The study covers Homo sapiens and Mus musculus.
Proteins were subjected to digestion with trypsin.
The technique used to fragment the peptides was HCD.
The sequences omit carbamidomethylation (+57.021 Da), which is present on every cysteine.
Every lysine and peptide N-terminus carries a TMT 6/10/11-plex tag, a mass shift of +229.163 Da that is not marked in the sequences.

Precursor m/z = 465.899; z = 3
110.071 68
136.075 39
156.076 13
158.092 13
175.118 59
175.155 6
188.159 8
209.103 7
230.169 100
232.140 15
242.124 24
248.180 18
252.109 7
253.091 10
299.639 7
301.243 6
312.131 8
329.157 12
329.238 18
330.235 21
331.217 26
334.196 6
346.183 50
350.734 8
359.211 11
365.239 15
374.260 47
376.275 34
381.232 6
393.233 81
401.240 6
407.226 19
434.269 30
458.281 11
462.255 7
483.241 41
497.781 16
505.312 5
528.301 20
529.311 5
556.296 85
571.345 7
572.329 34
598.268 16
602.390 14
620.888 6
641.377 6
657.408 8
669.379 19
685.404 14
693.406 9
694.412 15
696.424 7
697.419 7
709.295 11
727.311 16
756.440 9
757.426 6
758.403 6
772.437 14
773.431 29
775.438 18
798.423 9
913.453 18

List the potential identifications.
1) YYIEDHNGR (prob. 99%)

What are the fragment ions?
110.071 imm(H), 136.075 imm(Y), 158.092 y1-17, 175.118 y1, 230.169 whole tag, 232.140 y2, 242.124 y4(2+), 252.109 int. HN, 253.091 int. DH, 299.639 y5(2+), 329.157 y3-17, 346.183 y3, 365.239 a1, 393.233 b1, 483.241 y4, 528.301 a2, 556.296 b2, 598.268 y5, 669.379 b3, 709.295 y6-18, 727.311 y6, 798.423 b4, 913.453 b5